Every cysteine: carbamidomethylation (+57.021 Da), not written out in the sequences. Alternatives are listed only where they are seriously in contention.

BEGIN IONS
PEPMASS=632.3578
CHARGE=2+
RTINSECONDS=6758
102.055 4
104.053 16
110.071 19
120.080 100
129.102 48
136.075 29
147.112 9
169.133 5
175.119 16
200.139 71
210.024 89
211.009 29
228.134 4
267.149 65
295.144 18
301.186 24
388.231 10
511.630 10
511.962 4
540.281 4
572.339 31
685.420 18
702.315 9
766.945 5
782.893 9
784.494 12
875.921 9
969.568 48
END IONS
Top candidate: FFGQVLPEAKK
Conf.: 99%
Mods: none; Chemical formula: C61H94N14O15; Mass error: -1.0 ppm; Matched intensity: 60%; Cleavages seen: 5 of 10; Taxon: Pseudomonas putida; Precursor neutral mass: 1262.701 Da; Order not shown by the fragments: G3-Q4, P7-K10
Annotated peaks:
Imm-F	120.080
int(AK)	200.139
a2	267.149
y1-H2O	129.102
y9	969.568
y5	572.339
b2	295.144
y6	685.420
y7	784.494
y1	147.112
int(QV)	228.134
Imm-E	102.055

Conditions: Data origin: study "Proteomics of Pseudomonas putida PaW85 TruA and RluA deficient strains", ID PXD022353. Species of origin: Pseudomonas putida KT2440. Recorded for this sample: strain: PaW85 (KT2440 isogenic); material: whole cells; genotype: rluA deletion; medium: M9 glucose + casamino acids; time: mid-log phase. Enzyme: trypsin. Instrument: LTQ Orbitrap XL.